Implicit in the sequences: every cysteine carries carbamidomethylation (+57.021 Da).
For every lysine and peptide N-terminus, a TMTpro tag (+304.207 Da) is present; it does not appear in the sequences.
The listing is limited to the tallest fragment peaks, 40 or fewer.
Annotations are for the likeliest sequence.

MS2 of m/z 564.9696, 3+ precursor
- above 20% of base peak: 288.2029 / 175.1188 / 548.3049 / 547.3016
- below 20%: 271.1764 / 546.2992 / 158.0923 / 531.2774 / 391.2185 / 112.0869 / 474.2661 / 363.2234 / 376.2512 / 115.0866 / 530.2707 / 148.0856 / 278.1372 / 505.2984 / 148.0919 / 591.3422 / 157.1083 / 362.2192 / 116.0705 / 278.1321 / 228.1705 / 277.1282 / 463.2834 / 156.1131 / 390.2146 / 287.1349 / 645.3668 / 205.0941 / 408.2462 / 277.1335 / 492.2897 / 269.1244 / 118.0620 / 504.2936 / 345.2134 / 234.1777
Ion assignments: 175.1188 (y1), 645.3668 (y5), 376.2512 (b1), 463.2834 (b2), 591.3422 (b3), 157.1083 (y1-H2O), 158.0923 (y1-NH3), 112.0869 (immonium R-NH3)
Possible sequences: {"ASQQSNQIQTQR": "very likely, 90%"}
Mods: only the fixed ones; Error: -0.3 ppm; Explained intensity: 26%; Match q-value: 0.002; Protein: CTD small phosphatase-like protein 2 (CTDSPL2, Q05D32); Position in protein: 8-19; Taxon: Homo sapiens; Stretches of unproven order: Q4-Q7, I8-Q11

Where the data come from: The sample was prepared from Homo sapiens. Digested with trypsin. These are HCD spectra acquired on Orbitrap Exploris 480.